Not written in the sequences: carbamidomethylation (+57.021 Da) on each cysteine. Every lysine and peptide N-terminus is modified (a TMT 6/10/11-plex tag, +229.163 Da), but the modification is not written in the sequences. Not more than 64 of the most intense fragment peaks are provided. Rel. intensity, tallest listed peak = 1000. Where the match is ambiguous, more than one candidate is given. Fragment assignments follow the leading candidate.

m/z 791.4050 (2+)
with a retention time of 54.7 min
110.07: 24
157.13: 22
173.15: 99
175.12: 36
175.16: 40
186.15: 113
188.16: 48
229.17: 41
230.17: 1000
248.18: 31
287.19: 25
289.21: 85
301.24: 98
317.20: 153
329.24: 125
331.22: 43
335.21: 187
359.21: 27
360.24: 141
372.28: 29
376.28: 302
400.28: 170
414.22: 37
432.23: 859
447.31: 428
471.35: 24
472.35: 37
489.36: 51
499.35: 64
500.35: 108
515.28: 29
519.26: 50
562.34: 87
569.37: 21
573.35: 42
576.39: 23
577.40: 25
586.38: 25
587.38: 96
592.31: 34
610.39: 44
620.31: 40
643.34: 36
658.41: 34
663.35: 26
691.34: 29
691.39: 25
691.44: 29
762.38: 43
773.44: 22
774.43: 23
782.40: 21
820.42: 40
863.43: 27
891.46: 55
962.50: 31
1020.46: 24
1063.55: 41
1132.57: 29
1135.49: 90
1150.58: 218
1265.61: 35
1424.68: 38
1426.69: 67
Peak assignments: {"whole tag": 230.17, "a1+": 289.21, "b1+": 317.20, "y1+": 376.28, "b2-H2O+": 414.22, "b2+": 432.23, "y2+": 447.31, "b3+": 519.26, "y3+": 562.34, "a4+": 592.31, "b4+": 620.31, "a5+": 663.35, "b5+": 691.34, "b6+": 762.38, "prec-H2O++": 782.40, "y5+": 820.42, "y6+": 891.46, "y7+": 962.50, "b8+": 1020.46, "y8+": 1063.55, "y9-H2O+": 1132.57, "b9+": 1135.49, "y9+": 1150.58, "y10+": 1265.61}
First choice: SN(deam)STAAQ(deam)EDAK
Match confidence: near certain
PTMs: deamidation on N2 and deamidation on Q7; Elemental formula: C59[13C]8H110N14[15N]2O27; Monoisotopic mass: 1580.7935 Da; Protein match: Zinc finger protein 185 (ZNF185, O15231); Position in protein: 388-398; Species: Homo sapiens; Order not fixed by the main ion series: Q7-E8

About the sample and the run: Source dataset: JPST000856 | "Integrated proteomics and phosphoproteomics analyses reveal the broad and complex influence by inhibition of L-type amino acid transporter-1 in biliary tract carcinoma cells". Sample organism: Homo sapiens. Recorded for this sample: strain: HuCCT1; material: biliary tract cancer cells; extract: whole proteome. enzyme=trypsin. Instrument used: Q Exactive.